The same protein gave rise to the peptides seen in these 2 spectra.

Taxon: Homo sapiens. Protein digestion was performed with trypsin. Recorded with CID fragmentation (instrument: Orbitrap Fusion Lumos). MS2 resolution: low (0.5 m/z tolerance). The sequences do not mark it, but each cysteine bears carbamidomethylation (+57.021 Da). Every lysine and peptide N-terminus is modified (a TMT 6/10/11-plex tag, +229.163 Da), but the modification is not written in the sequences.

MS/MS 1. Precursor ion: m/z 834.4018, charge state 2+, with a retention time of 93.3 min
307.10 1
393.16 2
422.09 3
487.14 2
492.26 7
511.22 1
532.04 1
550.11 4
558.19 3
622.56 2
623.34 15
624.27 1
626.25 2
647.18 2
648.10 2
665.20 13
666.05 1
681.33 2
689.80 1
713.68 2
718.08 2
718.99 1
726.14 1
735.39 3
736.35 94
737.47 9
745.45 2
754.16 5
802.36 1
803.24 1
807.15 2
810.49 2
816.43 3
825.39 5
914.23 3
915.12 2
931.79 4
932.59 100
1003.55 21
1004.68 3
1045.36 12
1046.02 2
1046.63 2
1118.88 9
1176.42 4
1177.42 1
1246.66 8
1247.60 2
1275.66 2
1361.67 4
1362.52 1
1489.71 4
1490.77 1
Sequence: YVMLPVADQDQC [near certain]
Fragment ions: y2 at 307.10, b1 at 393.16, y3 at 422.09, b2 at 492.26, y4 at 550.11, b3 at 623.34, b3 iso1 at 624.27, y5 at 665.20, y5 iso1 at 666.05, y6-H2O at 718.08, b4 or y6 at 736.35, b5-NH3 at 816.43, precursor-H2O++ at 825.39, y8-H2O at 914.23, b6 at 932.59, b7 at 1003.55, b7 iso1 at 1004.68, y9 at 1045.36, y10 at 1176.42, y10 iso1 at 1177.42, b9 at 1246.66, b9 iso1 at 1247.60, y11 at 1275.66, b10 at 1361.67, b10 iso1 at 1362.52, b11 at 1489.71, b11 iso1 at 1490.77

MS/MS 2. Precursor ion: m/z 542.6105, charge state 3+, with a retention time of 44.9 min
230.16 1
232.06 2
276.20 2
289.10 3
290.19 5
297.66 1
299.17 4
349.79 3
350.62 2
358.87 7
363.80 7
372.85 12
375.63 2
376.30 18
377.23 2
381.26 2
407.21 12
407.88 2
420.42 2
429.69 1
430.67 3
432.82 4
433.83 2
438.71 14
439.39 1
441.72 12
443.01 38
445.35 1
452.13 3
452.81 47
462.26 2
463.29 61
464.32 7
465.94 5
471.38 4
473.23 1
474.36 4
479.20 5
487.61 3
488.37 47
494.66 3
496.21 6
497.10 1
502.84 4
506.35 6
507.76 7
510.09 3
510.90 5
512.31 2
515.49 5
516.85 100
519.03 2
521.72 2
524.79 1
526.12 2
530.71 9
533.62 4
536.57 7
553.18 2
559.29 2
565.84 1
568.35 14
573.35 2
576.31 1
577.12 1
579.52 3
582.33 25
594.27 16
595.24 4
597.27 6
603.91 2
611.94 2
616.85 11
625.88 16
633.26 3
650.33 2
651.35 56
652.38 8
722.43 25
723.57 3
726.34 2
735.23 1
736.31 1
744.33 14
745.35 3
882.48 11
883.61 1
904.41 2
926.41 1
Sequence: EHTFCAGMSK [near certain]
Fragment ions: b3++ at 299.17, b4++ at 372.85, y1 at 376.30, y1 iso1 at 377.23, y6++ at 441.72, b5++ at 452.81, y2 at 463.29, y2 iso1 at 464.32, b6++ at 488.37, b2 at 496.21, b2 iso1 at 497.10, b7++ at 516.85, b8++ at 582.33, y3 at 594.27, y3 iso1 at 595.24, b3 at 597.27, b9-H2O++ at 616.85, b9++ at 625.88, y4 at 651.35, y4 iso1 at 652.38, y5 at 722.43, y5 iso1 at 723.57, b4 at 744.33, b4 iso1 at 745.35, y6 at 882.48, y6 iso1 at 883.61

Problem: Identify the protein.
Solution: Haptoglobin (HP, P00738).

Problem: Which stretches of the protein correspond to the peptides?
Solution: YVMLPVADQDQC (298-309), EHTFCAGMSK (336-345).

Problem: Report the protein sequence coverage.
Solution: Coverage: 22 of 406 residues, 5%.